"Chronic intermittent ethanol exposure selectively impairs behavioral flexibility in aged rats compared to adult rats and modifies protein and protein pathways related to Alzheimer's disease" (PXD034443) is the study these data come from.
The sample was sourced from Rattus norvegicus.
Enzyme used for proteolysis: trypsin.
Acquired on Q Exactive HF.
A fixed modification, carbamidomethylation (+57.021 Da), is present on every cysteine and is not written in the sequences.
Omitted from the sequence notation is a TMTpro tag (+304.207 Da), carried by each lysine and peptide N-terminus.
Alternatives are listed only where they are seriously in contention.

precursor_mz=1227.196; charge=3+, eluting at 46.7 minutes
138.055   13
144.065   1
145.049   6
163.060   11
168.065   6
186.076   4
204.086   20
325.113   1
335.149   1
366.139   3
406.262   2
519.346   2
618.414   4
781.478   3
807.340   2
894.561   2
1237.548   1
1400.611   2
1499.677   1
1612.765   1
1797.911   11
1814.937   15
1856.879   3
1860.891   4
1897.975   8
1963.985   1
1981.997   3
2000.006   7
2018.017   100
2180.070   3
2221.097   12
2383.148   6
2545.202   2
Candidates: {"TIVYLN[+1864.6342]GSAQECR": 0.90}
Theoretical neutral mass: 3678.5659 Da; Explained intensity: 76%; Source protein: 5'-nucleotidase (Nt5e, P21588); Residues: 344-356; Species: Rattus norvegicus; Stretches of unproven order: G7-E11, C12-R13
Peak identities: y2 335.149; y7 807.340; b1 406.262; b2 519.346; b3 618.414; b4 781.478; b5 894.561; ox HexNAc fragment 138.055; ox HexNAc fragment 144.065; ox HexNAc-2H2O 168.065; ox HexNAc-H2O 186.076; ox HexNAc 204.086; ox HexHexNAc 366.139; Y0 1814.937; Y1 2018.017; Y2 2221.097; Y3 2383.148; Y4 2545.202